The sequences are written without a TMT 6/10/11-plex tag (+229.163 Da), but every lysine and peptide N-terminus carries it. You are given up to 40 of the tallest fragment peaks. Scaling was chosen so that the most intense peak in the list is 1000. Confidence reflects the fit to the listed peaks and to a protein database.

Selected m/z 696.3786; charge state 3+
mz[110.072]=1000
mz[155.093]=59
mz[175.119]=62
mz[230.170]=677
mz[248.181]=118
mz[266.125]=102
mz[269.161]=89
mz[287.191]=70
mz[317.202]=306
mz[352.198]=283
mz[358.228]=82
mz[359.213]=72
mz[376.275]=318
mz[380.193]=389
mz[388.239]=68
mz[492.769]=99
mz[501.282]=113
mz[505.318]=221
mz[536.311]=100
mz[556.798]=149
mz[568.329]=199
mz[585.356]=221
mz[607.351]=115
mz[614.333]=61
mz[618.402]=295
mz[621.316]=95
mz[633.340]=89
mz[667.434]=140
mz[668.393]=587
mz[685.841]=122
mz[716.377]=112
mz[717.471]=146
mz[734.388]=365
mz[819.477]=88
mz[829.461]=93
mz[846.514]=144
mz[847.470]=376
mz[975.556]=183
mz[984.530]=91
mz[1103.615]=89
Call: QSTSTLHQEEVLEK
Assignment confidence: 99%
PTMs: only the fixed ones | Calculated mass: 2086.1312 Da | Mass error: -8.2 ppm | Explained intensity: 65% | Bonds covered: 11 of 13 | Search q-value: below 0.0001 | Residues whose order the peaks leave open: S2-S4
Peak labels: 110.07 [immonium H]; 230.17 [whole tag]; 847.47 [b6]; 734.39 [b5]; 376.28 [y1]; 618.40 [y3]; 352.20 [TLH internal]; 505.32 [y2]; 975.56 [y6]; 556.80 [b8^2+]; 717.47 [y4]; 846.51 [y5]; 685.84 [b10^2+]; 716.38 [b5-18]; 266.13 [HQ internal]; 492.77 [b7^2+]; 621.32 [b9^2+]; 829.46 [b6-18]; 984.53 [b7]; 633.34 [b4]; 1103.62 [y7]; 819.48 [a6]; 358.23 [b1]

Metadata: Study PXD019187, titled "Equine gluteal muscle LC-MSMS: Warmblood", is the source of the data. This one is from Equus caballus. Experimental condition: strain: Warmblood; material: gluteus medius muscle; mixed groups: myofibrillar myopathy and control horses in one TMT10 set; extract: RIPA buffer protein extract, tryptic peptides. The protease used was trypsin. Mass spectrometer: Q Exactive HF.